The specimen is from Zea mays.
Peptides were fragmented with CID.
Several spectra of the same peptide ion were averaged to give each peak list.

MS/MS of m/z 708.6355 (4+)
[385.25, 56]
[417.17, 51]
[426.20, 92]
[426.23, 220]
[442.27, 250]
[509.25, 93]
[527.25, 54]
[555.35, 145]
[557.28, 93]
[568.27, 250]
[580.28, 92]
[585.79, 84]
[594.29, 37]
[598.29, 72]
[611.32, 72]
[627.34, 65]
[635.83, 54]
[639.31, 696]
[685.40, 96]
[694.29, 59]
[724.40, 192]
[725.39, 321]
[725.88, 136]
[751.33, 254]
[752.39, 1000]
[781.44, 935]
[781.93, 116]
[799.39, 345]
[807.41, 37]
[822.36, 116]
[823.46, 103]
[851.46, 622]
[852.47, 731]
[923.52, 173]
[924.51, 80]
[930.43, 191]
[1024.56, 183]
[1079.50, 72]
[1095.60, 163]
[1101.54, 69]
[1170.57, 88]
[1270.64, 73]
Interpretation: RQPADAIVFDGVLPWAATAAPELGIPR [99%]
Bonds covered: 16 of 26
Labelled peaks: y3 = 385.25; int(PWAA) = 426.20; b8 2+ = 426.23; y4 = 442.27; int(PWAAT) = 527.25; y5 = 555.35; b10 2+ = 557.28; b5 = 568.27; b11 2+ = 585.79; int(PWAATA) = 598.29; a6 = 611.32; b6 = 639.31; a7 = 724.40; y14 2+ = 725.39; b7 = 752.39; y7 = 781.44; y15 2+ = 781.93; a8 = 823.46; b8 = 851.46; y8 = 852.47; y9 = 923.52; y10 = 1024.56; y11 = 1095.60; b11 = 1170.57